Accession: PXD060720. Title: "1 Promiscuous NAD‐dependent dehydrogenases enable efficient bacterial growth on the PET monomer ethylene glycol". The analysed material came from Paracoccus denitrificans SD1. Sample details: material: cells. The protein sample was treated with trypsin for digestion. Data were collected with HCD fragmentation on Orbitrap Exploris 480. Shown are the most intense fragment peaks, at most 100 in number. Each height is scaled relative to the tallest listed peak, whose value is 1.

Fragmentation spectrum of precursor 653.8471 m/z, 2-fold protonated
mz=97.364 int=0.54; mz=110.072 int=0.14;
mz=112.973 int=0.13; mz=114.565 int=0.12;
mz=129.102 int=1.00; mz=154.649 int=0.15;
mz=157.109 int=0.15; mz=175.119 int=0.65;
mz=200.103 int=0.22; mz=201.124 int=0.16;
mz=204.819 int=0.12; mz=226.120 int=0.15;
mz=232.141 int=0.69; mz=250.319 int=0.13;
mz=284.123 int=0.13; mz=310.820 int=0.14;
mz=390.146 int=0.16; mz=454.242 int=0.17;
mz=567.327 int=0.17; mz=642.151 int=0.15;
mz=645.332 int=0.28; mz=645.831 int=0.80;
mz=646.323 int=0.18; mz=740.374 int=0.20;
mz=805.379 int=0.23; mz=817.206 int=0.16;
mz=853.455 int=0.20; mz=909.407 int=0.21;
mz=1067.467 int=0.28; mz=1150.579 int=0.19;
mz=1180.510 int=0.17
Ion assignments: 175.12: y1 +R, 232.14: y2 +G, 740.37: y8, 853.46: y9 +L, 1150.58: y12 +APE, 454.24: b4, 567.33: b5 +L, 157.11: y1-H2O, 645.33: p-NH3^2, 226.12: int PGA, 284.12: int GPE
Matches:
1. RAPELPGAGPEGR (prob. 0.90)
Mods: none | Molecular formula: C55H91N19O18 | Calculated monoisotopic mass: 1305.6789 Da | Precursor error: +0.5 ppm | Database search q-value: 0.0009 | Organism: Paracoccus denitrificans | Residues whose order the peaks leave open: A2-E4, P6-E11